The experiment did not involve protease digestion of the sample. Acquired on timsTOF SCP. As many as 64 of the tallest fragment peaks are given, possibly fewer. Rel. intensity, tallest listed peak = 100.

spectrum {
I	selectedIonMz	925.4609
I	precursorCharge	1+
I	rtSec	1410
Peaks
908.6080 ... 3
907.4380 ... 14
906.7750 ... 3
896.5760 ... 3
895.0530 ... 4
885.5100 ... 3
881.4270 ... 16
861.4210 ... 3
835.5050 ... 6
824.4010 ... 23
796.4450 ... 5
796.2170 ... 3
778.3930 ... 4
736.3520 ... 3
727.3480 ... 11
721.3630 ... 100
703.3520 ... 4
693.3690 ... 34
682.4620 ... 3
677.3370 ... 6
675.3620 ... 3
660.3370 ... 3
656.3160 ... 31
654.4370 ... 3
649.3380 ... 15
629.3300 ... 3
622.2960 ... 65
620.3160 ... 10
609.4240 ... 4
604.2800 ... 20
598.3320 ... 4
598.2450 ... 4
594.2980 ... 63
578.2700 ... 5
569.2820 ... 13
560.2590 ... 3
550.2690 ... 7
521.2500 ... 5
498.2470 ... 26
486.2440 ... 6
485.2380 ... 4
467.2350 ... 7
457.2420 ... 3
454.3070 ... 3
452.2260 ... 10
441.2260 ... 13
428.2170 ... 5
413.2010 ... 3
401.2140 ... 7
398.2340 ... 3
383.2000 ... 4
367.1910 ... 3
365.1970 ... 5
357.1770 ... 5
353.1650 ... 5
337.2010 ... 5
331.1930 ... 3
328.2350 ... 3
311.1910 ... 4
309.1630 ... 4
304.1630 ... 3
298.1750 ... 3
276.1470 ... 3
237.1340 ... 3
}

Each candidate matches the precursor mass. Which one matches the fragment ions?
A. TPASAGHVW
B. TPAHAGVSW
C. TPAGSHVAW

It is A, TPASAGHVW.

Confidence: confident
Peak assignments:
- b8, 721.3630
- b7, 622.2960
- a7, 594.2980
- a8, 693.3690
- y6, 656.3160
- y4, 498.2470
- y8, 824.4010
- b7-H2O, 604.2800
- precursor-H2O, 907.4380
- y3, 441.2260
- y5, 569.2820
- y7, 727.3480
- b5, 428.2170
- internal AGHV, 365.1970
- internal PASAGH, 521.2500
- b4, 357.1770
- b8-H2O, 703.3520
- b6, 485.2380
- a6, 457.2420
- internal HV, 237.1340
- y2, 304.1630